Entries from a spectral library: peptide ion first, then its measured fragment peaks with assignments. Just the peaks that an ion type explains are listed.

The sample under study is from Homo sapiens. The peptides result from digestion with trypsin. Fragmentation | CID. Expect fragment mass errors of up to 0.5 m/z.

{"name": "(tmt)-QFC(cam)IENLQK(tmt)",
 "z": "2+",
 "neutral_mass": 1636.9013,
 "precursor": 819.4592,
 "mzs": [330.27, 358.20, 376.24, 477.24, 487.26, 504.27, 505.26, 617.33, 637.17, 665.24, 666.26, 714.36, 731.31, 778.35, 779.43, 810.79, 842.44, 860.36, 861.55, 907.51, 973.47, 1106.60, 1133.47, 1134.67, 1262.60, 1263.66, 1280.60, 1281.65],
 "intensities": [17, 44, 41, 11, 9, 32, 26, 24, 10, 38, 5, 8, 56, 28, 8, 100, 6, 39, 12, 58, 25, 7, 36, 52, 30, 18, 67, 23],
 "annotation": ["a1", "b1", "y1", "a2", "b2-H2O or y2-NH3", "y2", "b2", "y3", "a3", "b3", "b3 M+1", "y4-NH3", "y4", "b4", "b4 M+1", "prec-H2O++", "y5-H2O", "y5", "y5 M+1", "b5", "y6", "a7", "y7", "b7", "b8", "b8 M+1", "y8", "y8 M+1"]}
Conf.: 0.99